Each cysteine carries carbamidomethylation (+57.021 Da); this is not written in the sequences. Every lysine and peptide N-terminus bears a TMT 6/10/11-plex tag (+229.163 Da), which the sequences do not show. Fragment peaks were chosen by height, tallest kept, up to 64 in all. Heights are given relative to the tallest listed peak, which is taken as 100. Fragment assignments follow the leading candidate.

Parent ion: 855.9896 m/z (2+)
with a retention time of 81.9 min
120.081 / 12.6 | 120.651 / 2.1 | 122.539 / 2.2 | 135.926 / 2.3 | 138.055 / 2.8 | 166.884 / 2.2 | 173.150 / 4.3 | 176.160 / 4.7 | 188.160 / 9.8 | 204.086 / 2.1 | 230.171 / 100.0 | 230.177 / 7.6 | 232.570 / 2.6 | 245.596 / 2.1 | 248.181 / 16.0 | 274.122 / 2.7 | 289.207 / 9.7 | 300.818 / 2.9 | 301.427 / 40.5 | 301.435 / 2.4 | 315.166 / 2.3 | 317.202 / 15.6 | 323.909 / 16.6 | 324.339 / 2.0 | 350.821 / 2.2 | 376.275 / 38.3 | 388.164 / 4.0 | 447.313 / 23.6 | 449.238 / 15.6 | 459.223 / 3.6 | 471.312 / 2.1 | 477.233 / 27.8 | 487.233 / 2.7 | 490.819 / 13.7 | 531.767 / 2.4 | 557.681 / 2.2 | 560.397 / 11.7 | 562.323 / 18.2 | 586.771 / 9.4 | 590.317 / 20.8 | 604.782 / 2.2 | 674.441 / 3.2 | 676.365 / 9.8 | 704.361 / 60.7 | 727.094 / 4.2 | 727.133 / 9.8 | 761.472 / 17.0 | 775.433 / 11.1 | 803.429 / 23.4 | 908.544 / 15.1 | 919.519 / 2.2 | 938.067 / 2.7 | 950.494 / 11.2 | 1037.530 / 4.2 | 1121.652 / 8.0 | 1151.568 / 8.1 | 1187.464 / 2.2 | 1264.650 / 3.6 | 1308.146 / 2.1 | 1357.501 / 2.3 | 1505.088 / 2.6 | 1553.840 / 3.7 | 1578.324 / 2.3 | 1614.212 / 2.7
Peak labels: 376.275 -> y1; 447.313 -> y2; 560.397 -> y3; 674.441 -> y4; 761.472 -> y5; 908.544 -> y6; 1121.652 -> y8; 317.202 -> b1; 477.233 -> b2; 590.317 -> b3; 704.361 -> b4; 803.429 -> b5; 950.494 -> b6; 1037.530 -> b7; 1151.568 -> b8; 1264.650 -> b9; 459.223 -> b2-H2O; 289.207 -> a1; 449.238 -> a2; 562.323 -> a3; 676.365 -> a4; 775.433 -> a5; 274.122 -> int. CL; 315.166 -> int. SNL; 388.164 -> int. CLN; 487.233 -> int. CLNV; 120.081 -> imm F; 230.171 -> tag ion
Best hit: SCLNVFSNLAK
Estimated confidence: confident, 99%
Chemical formula: C70[13C]8H129N17[15N]2O21S
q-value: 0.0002

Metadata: Biological source: Mus musculus. Sample conditions: run type: fraction series; material: hippocampus; time: 12 months of age; extract: RIPA-insoluble fraction (8 M urea, 2% SDS); tmt mix: wild type and N40K transgenic; fraction: 33. The sample was digested using trypsin. Recorded with HCD fragmentation (instrument: Q Exactive HF).